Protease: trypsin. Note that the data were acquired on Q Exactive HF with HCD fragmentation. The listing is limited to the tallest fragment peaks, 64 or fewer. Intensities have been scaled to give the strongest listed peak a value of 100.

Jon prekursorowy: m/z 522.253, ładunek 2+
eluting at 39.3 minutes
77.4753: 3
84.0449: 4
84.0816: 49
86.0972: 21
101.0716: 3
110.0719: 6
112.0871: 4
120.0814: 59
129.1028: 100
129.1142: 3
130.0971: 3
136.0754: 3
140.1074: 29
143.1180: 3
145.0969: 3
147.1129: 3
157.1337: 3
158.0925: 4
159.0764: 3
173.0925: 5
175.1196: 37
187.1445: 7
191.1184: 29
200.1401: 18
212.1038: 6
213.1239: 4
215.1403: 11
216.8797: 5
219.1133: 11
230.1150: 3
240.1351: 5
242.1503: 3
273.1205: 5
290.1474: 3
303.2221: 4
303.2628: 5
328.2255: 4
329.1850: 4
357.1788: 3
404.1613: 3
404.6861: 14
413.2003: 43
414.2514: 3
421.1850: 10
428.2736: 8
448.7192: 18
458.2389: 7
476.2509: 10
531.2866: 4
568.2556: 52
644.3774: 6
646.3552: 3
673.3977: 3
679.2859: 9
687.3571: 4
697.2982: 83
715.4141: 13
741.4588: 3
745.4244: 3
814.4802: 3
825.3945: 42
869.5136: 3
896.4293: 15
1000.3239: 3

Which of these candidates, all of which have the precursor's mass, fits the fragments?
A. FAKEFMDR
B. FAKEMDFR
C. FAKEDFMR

A: FAKEFMDR.

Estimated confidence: 99%
Labelled peaks: 84.0449: imm(E-H2O), 84.0816: imm(K-NH3), 112.0871: imm(R-NH3), 120.0814: imm(F), 129.1142: imm(R), 158.0925: y1-NH3, 175.1196: y1, 191.1184: a2, 200.1401: int(AK), 219.1133: b2, 230.1150: b4-NH3²⁺, 273.1205: y2-NH3, 290.1474: y2, 329.1850: int(AKE), 404.1613: y3-NH3, 404.6861: y6-NH3²⁺, 413.2003: y6²⁺, 421.1850: y3, 448.7192: y7²⁺, 458.2389: b4-H2O, 476.2509: b4, 568.2556: y4, 679.2859: y5-H2O, 697.2982: y5, 825.3945: y6, 896.4293: y7